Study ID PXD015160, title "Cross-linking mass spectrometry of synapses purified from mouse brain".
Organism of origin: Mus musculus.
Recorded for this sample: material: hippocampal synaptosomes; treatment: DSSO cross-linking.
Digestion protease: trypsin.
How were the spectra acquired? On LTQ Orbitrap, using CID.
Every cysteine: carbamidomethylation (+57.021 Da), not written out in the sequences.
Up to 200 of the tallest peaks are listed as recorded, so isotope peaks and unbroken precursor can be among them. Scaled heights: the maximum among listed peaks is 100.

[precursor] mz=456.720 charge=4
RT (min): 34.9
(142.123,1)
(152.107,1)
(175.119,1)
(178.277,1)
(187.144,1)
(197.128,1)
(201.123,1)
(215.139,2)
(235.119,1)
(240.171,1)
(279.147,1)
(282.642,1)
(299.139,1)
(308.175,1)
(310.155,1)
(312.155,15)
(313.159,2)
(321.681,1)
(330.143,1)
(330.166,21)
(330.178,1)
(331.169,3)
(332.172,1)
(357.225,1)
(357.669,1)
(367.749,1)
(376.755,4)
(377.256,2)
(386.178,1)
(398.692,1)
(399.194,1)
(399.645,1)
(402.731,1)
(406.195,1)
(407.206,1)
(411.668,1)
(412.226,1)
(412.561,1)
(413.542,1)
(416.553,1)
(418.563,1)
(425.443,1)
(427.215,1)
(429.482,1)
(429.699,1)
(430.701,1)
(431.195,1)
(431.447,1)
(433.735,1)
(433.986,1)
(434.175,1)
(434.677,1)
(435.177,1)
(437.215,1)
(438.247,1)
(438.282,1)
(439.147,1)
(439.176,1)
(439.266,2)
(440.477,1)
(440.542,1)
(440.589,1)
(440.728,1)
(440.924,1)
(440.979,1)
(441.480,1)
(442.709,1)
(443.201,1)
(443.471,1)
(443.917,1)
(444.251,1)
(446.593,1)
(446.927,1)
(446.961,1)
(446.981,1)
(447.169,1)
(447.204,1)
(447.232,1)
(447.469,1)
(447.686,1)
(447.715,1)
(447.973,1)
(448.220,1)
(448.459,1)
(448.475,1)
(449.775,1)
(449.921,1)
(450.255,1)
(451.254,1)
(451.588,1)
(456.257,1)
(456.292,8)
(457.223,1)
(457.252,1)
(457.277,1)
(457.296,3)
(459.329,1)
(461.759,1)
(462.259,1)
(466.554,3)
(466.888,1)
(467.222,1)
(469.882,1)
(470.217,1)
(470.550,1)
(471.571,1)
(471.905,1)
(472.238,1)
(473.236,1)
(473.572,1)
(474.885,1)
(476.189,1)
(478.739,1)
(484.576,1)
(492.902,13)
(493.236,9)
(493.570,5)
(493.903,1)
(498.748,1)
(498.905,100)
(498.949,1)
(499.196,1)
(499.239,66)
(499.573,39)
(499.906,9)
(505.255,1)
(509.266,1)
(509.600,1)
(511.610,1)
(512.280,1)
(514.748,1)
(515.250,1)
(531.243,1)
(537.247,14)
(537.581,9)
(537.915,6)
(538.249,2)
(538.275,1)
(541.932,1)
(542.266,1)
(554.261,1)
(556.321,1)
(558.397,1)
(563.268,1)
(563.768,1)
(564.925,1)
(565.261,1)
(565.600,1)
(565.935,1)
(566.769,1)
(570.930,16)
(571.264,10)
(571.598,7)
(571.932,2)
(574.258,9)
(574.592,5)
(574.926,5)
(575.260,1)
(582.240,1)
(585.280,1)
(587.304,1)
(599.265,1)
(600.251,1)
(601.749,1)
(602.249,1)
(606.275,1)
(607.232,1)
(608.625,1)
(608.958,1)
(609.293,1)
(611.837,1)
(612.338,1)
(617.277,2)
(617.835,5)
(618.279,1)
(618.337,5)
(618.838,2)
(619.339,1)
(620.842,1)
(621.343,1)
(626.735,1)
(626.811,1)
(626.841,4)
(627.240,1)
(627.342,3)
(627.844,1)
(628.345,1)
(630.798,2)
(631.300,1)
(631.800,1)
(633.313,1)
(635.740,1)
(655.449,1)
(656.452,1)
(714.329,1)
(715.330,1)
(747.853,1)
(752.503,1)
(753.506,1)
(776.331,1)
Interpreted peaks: y1+ +R = 175.119 | y4+ +AVC = 505.255 | y5+ +Q = 633.313 | y6++ +Y = 398.692 | y9++ +QAH = 566.769 | y11++ +GA = 630.798 | y12+++ +H = 466.554 | y13++ +P = 747.853 | y13+++ = 498.905 | y14+++ +D = 537.247 | y15+++ +T = 570.930 | b2+ +LT = 215.139 | b3+ +D = 330.166 | b4+ +P = 427.215 | b5++ +H = 282.642 | b10++ = 514.748 | b12+++ +YQ = 440.542 | b2-H2O+ = 197.128 | b3-H2O+ = 312.155 | b9-H2O++ = 437.215 | a2+ = 187.144 | precursor+++ = 608.625 | int. PH = 235.119 | b3-H2O+ M+1 = 313.159 | b3+ M+1 = 331.169 | b3+ M+2 = 332.172 | y6++ M+1 = 399.194 | y12+++ M+1 = 466.888 | y12+++ M+2 = 467.222 | y13+++ M+1 = 499.239 | y13+++ M+2 = 499.573 | y13+++ M+3 = 499.906 | b10++ M+1 = 515.250 | y14+++ M+1 = 537.581 | y14+++ M+2 = 537.915 | y14+++ M+3 = 538.249 | y15+++ M+1 = 571.264 | y15+++ M+2 = 571.598 | y15+++ M+3 = 571.932 | precursor+++ M+1 = 608.958 | precursor+++ M+2 = 609.293 | y11++ M+1 = 631.300 | y11++ M+2 = 631.800
Top candidate: LTDPHGAQAHYQAVCR, 0.90
Elemental formula: C77H118N26O24S
Monoisotopic mass: 1822.8533 Da
Matched intensity: 70%
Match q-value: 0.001
Protein match: Protein spire homolog 2 (Spire2, Q8K1S6)
Organism: Mus musculus
Observed mass: 1822.851 Da
Residues the ladder does not order: G6-A7, Q8-H10, A13-C15